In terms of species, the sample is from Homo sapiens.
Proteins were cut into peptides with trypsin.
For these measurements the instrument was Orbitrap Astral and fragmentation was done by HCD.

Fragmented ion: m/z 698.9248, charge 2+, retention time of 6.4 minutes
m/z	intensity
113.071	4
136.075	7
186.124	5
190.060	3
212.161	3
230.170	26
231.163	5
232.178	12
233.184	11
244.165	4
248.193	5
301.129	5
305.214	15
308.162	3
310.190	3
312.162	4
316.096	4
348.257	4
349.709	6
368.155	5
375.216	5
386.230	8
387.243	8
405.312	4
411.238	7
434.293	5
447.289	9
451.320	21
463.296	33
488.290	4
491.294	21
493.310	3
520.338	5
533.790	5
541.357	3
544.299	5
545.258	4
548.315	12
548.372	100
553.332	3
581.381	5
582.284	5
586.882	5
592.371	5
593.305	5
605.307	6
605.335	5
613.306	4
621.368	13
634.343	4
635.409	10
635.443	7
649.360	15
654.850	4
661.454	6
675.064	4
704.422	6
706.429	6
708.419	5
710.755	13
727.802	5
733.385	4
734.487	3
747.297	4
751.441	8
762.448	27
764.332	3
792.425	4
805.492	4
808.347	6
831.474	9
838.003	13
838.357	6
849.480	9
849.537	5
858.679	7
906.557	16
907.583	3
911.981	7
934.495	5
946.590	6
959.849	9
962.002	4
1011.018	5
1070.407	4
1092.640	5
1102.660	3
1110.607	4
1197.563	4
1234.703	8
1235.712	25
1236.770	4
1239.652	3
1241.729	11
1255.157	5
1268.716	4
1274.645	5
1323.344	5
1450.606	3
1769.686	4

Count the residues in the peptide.
The peptide is 7 residues long.

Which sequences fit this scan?
- (+304.21)-WGTISPK(+304.21) (prob. 0.99)

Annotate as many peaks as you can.
y2 (548.372) | a1 (463.296) | b4 (762.448) | b1 (491.294) | y1 (451.320) | y6 (906.557) | b3 (649.360) | whole tag (305.214) | a3 (621.368) | b2 (548.315) | y3 (635.409) | b5-H2O (831.474) | b5 (849.480) | y5 (849.537) | y1-NH3 (434.293)

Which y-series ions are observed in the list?
y1, y2, y3, y5 and y6.

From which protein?
Disco-interacting protein 2 homolog C (DIP2C, Q9Y2E4), residues 327 to 333.

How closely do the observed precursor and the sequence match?
Error in ppm: -1.5 (calculated m/z 698.9258).